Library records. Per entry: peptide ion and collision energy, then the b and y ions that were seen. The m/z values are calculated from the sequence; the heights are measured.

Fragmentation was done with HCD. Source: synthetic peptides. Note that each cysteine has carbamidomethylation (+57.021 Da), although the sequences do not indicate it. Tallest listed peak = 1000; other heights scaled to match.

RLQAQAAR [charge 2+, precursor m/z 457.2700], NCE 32
[175.119, 1000] = y1
[334.696, 157] = b6^2
[597.347, 177] = b5
[644.347, 566] = y6
[668.384, 284] = b6
[739.421, 604] = b7
[757.432, 511] = y7

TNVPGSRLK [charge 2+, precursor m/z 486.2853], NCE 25
[147.113, 16] = y1
[216.098, 592] = b2
[315.166, 238] = b3
[329.206, 84] = y6^2
[378.740, 68] = y7^2
[412.219, 7] = b4
[435.761, 11] = y8^2
[560.352, 35] = y5
[657.404, 1000] = y6
[712.374, 6] = b7
[756.473, 65] = y7
[825.458, 3] = b8

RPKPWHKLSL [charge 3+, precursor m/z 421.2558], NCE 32
[110.071, 99] = imm H
[132.102, 1000] = y1
[219.134, 819] = y2
[254.161, 340] = b2
[299.190, 41] = y5^2
[382.256, 122] = b3
[401.727, 176] = b6^2
[460.313, 41] = y4
[465.775, 191] = b7^2
[522.317, 88] = b8^2
[565.833, 61] = b9^2
[665.388, 135] = b5
[802.447, 78] = b6

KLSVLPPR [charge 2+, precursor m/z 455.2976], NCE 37
[175.119, 143] = y1
[242.186, 74] = b2
[272.172, 41] = y2
[329.218, 13] = b3
[369.224, 344] = y3
[428.287, 9] = b4
[482.309, 202] = y4
[541.371, 9] = b5
[581.377, 143] = y5
[668.409, 1000] = y6
[781.493, 423] = y7

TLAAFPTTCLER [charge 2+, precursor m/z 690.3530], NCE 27
[175.119, 15] = y1
[215.139, 203] = b2
[286.176, 229] = b3
[304.162, 7] = y2
[357.213, 166] = b4
[438.716, 122] = y7^2
[504.282, 55] = b5
[512.250, 112] = y8^2
[577.276, 14] = y4
[583.287, 8] = y10^2
[639.829, 5] = y11^2
[678.324, 19] = y5
[779.372, 35] = y6
[876.424, 1000] = y7
[1023.493, 282] = y8
[1094.530, 187] = y9
[1165.567, 253] = y10

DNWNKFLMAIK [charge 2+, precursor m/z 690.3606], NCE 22
[147.113, 278] = y1
[230.077, 61] = b2
[260.197, 180] = y2
[331.234, 145] = y3
[416.156, 58] = b3
[462.274, 125] = y4
[525.247, 64] = b8^2
[530.199, 60] = b4
[560.766, 173] = b9^2
[575.359, 88] = y5
[575.826, 362] = y9^2
[617.308, 51] = b10^2
[632.847, 1000] = y10^2
[658.294, 22] = b5
[722.427, 252] = y6
[805.363, 44] = b6
[850.522, 87] = y7
[918.447, 116] = b7
[964.565, 174] = y8
[1049.487, 99] = b8
[1120.524, 240] = b9
[1150.644, 57] = y9
[1233.609, 204] = b10